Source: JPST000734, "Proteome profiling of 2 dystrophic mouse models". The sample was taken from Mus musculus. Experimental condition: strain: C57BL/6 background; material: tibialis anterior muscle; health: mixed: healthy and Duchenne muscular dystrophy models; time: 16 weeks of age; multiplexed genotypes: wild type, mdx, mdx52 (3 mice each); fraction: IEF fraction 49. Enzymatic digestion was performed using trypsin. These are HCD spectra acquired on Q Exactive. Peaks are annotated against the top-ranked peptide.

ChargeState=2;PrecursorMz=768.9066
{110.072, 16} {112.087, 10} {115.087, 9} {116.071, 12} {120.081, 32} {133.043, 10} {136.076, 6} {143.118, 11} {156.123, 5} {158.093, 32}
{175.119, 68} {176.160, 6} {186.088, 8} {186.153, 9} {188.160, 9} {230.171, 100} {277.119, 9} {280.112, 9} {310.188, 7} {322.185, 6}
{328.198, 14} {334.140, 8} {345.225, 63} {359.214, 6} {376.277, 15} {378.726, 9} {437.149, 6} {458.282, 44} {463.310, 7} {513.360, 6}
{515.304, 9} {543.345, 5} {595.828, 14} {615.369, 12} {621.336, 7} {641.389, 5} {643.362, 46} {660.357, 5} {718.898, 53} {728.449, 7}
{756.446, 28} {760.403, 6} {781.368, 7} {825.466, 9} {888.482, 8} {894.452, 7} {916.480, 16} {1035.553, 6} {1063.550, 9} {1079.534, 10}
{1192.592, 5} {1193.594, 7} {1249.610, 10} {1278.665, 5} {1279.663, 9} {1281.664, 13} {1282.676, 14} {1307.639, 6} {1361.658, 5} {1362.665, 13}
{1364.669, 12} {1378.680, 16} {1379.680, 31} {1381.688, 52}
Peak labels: 175.12 y1 +R, 345.23 y3 +GL, 621.34 y5 +FE, 781.37 y6 +C[Carbamidomethyl], 894.45 y7 +L, 1079.53 y9 +GQ, 458.28 b1 +[TMT6plex]-K[Succinyl], 515.30 b2 +G, 643.36 b3 +Q, 756.45 b4 +L, 916.48 b5 +C[Carbamidomethyl], 1063.55 b6 +F, 1192.59 b7 +E, 1249.61 b8 +G, 158.09 y1-NH3, 328.20 y3-NH3, 615.37 a3, 728.45 a4, 888.48 a5, 1035.55 a6, 186.09 internal GQ, 277.12 internal FE, 334.14 internal FEG, 437.15 internal C[Carbamidomethyl]FE, 112.09 imm(R-NH3), 120.08 imm(F), 133.04 imm(C(cam)), 230.17 whole tag, 1193.59 b7+i
ID: [TMT6plex]-K[Succinyl]GQLC[Carbamidomethyl]FEGLR, probability 90%
Modifications: a TMT 6/10/11-plex tag on the N-terminus, succinylation on K1 and carbamidomethylation on C5
Molecular formula: C64[13C]4H110N17[15N]O20S
Monoisotopic mass: 1535.7969 Da
Mass error: +1.1 ppm
Cleavages seen: 9 of 9
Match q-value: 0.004
From protein: Plectin (Plec, Q9QXS1)
Location: 3113-3122
Organism: Mus musculus
Observed mass: 1535.799 Da